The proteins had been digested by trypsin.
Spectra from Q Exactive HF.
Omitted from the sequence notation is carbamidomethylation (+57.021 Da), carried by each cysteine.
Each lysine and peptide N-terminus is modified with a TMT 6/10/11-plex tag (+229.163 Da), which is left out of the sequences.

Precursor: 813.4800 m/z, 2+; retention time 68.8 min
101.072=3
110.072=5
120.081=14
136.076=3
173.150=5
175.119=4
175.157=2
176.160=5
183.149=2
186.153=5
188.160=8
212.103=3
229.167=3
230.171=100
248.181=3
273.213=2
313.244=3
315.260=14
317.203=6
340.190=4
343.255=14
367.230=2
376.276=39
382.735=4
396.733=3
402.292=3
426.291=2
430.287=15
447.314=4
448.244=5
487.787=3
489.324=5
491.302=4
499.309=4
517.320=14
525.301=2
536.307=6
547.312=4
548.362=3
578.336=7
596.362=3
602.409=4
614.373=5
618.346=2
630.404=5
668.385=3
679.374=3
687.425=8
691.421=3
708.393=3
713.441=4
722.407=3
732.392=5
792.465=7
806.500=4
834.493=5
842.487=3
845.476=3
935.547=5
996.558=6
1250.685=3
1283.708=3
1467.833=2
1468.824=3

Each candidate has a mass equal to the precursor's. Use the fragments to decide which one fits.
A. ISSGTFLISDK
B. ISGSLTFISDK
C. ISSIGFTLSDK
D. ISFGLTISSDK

Option: C; peptide: ISSIGFTLSDK. Count the b and y ions that match: 10 for A, 10 for B, 16 for C and 8 for D.

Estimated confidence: confident, 99%
Explained peaks:
whole tag: 230.171
y1: 376.276
b2: 430.287
imm F: 120.081
b3: 517.320
b1: 343.255
a1: 315.260
b5: 687.425
y5: 792.465
y3: 578.336
y7: 996.558
b4: 630.404
b6: 834.493
a3: 489.324
b7: 935.547
a4: 602.409
b3-H2O: 499.309
y2: 491.302
a6: 806.500
y4: 691.421
y5++: 396.733
a2: 402.292
y10: 1283.708
b10: 1250.685